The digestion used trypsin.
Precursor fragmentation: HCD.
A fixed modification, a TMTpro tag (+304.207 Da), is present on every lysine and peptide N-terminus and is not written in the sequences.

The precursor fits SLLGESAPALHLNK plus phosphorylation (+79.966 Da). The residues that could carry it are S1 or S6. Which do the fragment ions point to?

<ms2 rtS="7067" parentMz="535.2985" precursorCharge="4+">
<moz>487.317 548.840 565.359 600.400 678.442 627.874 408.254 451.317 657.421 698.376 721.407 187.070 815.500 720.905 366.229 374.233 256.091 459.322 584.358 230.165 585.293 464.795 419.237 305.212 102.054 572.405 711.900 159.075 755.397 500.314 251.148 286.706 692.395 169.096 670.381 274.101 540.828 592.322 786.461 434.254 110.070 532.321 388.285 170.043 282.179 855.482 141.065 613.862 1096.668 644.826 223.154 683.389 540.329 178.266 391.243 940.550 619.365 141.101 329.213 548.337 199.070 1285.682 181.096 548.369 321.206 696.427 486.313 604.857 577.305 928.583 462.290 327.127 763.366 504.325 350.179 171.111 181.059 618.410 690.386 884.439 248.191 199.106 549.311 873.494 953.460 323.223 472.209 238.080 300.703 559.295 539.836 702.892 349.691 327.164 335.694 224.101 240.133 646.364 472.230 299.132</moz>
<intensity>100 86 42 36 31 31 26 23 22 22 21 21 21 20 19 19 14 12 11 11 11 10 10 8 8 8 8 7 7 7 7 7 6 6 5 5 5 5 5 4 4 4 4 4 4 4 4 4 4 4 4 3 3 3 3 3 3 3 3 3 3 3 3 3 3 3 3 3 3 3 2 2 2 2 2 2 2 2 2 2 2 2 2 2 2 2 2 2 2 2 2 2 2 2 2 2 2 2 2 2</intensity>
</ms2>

The assignment to S1 agrees with y9²⁺ at 627.874, b3 at 698.376 and y11²⁺ at 720.905, while the assignment to S6 does not. Answer: S1 (S[Phospho]LLGESAPALHLNK).

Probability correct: 99%
Peak labels: 451.32 y1, 565.36 y2, 678.44 y3, 815.50 y4, 408.25 y4²⁺, 928.58 y5, 464.80 y5²⁺, 500.31 y6²⁺, 1096.67 y7, 548.84 y7²⁺, 366.23 y7³⁺, 584.36 y8²⁺, 627.87 y9²⁺, 692.40 y10²⁺, 720.91 y11²⁺, 472.21 b1, 585.29 b2, 698.38 b3, 755.40 b4, 884.44 b5, 548.34 y2-NH3, 540.33 y7-NH3²⁺, 619.37 y9-NH3²⁺, 683.39 y10-H2O²⁺, 711.90 y11-H2O²⁺, 487.32 b2-H3PO4, 600.40 b3-H3PO4, 657.42 b4-H3PO4, 786.46 b5-H3PO4, 873.49 b6-H3PO4, 953.46 b6-H2O, 670.38 a3, 141.07 int SA-H2O, 141.10 int AP-CO, 159.08 int SA, 169.10 int AP, 171.11 int LG, 187.07 int GE, 223.15 int LH-CO, 240.13 int APA, 251.15 int LH, 256.09 int GES-H2O, 274.10 int GES, 282.18 int PAL, 327.16 int SAPA, 419.24 int PALH, 532.32 int PALHL, 646.36 int PALHLN, 102.05 immonium E, 110.07 immonium H, 305.21 tag ion, 721.41 y11²⁺ M+1